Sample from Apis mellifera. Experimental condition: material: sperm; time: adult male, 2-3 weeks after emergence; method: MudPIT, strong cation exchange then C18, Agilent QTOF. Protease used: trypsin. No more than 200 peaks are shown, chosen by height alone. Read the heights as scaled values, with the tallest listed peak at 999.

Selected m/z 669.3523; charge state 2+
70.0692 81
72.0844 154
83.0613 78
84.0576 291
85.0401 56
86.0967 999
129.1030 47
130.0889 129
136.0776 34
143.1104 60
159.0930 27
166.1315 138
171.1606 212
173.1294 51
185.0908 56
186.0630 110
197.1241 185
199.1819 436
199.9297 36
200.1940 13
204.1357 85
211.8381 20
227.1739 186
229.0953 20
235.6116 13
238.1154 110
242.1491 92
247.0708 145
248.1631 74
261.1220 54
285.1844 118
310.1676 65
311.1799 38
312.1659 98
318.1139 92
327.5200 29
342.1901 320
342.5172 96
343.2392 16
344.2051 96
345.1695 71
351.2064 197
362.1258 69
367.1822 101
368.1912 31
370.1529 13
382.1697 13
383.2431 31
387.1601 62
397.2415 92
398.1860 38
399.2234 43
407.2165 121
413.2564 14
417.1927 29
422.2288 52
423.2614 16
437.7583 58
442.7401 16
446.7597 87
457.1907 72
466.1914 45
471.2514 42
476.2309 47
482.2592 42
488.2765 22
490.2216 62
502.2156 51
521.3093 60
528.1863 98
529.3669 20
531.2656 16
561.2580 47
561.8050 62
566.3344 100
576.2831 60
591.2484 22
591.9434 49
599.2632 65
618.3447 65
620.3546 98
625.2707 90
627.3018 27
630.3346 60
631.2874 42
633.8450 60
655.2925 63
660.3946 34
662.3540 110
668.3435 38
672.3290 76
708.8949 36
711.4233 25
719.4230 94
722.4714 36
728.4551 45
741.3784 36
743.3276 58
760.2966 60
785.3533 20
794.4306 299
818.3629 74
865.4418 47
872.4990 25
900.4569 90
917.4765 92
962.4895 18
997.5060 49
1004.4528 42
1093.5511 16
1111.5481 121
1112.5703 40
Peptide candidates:
- LLDMATTAVAFGK: 90%
Mods: none | Molecular formula: C60H100N14O18S | Calculated monoisotopic mass: 1336.7061 Da | Precursor mass error: -12.0 ppm | Intensity explained: 35% | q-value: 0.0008 | Protein's organism: Apis mellifera | Order not fixed by the main ion series: T6-A8, G12-K13
Fragment matches: 86.0967 is L/I immonium, 129.1030 is y1-H2O, 130.0889 is y1-NH3, 199.1819 is a2, 204.1357 is y2, 227.1739 is b2, 242.1491 is AVA internal, 318.1139 is DMA internal, 342.1901 is b3, 351.2064 is y3, 422.2288 is y4, 521.3093 is y5, 627.3018 is b6-H2O, 794.4306 is y8, 865.4418 is y9, 1093.5511 is y11-H2O, 1111.5481 is y11